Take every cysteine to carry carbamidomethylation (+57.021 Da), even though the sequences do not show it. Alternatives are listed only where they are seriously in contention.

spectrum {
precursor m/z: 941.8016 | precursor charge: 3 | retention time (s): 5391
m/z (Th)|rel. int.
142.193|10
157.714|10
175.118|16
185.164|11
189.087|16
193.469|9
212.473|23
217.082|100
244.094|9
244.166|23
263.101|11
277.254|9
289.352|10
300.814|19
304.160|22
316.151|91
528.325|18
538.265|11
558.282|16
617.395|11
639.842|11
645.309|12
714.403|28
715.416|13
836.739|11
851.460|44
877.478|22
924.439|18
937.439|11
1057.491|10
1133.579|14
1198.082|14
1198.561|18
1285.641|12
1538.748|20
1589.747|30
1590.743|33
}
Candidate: SEVLESLNKDAVNEEESVHWQRPK (very likely)
Modified residues: none | Explained intensity: 56% | Bonds covered: 11 of 23 | Neutral mass: 2822.383 Da | Order taken from the database: S1-E2, L7-V12, N13-S17, Q21-R22, P23-K24
Fragment annotation: 189.087 (a2), 217.082 (b2), 244.094 (int(NE)), 244.166 (y2), 316.151 (b3), 528.325 (y4), 558.282 (b5), 645.309 (b6), 714.403 (y5), 851.460 (y6), 937.439 (b17++), 1133.579 (y19++), 1198.082 (y20++), 1285.641 (b12), 1538.748 (y12)

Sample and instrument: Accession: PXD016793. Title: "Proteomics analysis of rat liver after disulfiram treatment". Sample organism: Rattus norvegicus. Recorded for this sample: strain: Sprague-Dawley; material: liver; treatment: disulfiram; dose: 100 mg/kg body weight; medium: standard diet; time: 12 weeks. Proteins were proteolysed with trypsin. Instrument and fragmentation method: Q Exactive, HCD.